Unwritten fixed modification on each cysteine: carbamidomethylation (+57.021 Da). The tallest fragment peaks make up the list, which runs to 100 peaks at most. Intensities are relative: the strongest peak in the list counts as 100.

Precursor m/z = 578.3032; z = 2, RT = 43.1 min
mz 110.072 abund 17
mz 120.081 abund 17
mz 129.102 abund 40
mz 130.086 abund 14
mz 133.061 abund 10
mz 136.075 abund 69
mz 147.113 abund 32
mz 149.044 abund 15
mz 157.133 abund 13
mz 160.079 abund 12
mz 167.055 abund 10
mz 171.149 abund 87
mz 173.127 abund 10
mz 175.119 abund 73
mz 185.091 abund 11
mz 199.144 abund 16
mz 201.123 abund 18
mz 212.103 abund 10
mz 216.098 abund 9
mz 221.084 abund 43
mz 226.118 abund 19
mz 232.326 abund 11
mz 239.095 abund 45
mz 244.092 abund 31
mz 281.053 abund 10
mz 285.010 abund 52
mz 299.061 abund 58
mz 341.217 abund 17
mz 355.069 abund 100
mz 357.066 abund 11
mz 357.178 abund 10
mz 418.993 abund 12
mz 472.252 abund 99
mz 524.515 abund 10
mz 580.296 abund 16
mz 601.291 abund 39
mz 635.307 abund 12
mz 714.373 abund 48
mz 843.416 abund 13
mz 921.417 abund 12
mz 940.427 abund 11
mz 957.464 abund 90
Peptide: VVNELEPAER - 99%
Modified residues: none; Precursor mass error: -1.1 ppm; Matched intensity: 39%; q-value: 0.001; Measured neutral mass: 1154.592 Da; Order not fixed by the main ion series: P7-E9
Peak assignments: 175.119 is y1, 472.252 is y4, 601.291 is y5, 714.373 is y6, 843.416 is y7, 957.464 is y8, 199.144 is b2, 940.427 is y8-NH3, 171.149 is a2, 357.178 is internal NEL

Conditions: Proteins were cut into peptides with trypsin. The peptide ions were fragmented by HCD; the mass spectrometer was Q Exactive HF.